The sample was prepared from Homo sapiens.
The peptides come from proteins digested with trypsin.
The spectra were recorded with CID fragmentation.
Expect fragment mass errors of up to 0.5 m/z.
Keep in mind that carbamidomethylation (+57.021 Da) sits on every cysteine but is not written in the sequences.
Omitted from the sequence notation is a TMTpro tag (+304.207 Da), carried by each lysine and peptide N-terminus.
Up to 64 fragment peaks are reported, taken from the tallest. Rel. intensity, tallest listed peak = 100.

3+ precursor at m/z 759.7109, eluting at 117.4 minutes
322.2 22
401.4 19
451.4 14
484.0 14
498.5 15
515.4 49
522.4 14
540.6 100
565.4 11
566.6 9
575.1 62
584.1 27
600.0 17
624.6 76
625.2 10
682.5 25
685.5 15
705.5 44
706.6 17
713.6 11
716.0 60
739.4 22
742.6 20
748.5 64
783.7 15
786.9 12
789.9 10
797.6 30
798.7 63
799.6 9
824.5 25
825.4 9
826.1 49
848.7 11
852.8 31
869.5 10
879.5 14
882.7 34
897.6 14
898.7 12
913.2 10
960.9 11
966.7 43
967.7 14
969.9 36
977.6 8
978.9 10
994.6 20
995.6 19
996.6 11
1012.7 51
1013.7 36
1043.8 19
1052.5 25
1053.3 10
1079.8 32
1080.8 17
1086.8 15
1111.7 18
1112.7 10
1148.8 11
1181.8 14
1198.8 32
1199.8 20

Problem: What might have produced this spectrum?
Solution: EDGVFNISVDNTCSLFR
Certainty: confident, 99%

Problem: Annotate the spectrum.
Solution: y4 (522.4), b8-H2O++ (575.1), b8++ (584.1), y10++ (600.0), b9-H2O++ (624.6), y5 (682.5), b4 (705.5), b4 iso1 (706.6), y12++ (713.6), y6 (783.7), b12++ (798.7), b5 (852.8), y7 (897.6), b14-H2O++ (913.2), b6 (966.7), b6 iso1 (967.7), b15-H2O++ (969.9), b15++ (978.9), y8-H2O (994.6), y8 (1012.7), y8 iso1 (1013.7), b7 (1079.8), b7 iso1 (1080.8), y9 (1111.7), y9 iso1 (1112.7), b8-H2O (1148.8), y10 (1198.8), y10 iso1 (1199.8)

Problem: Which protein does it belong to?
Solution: GMP synthase [glutamine-hydrolyzing] (GMPS, P49915), residues 125 to 141.

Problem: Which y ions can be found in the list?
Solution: y4, y5, y6, y7, y8, y9, y10 and y12.

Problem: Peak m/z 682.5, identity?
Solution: m/z 682.5: y5, the last 5 residues (CSLFR), charge 1+.

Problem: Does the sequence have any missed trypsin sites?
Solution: None.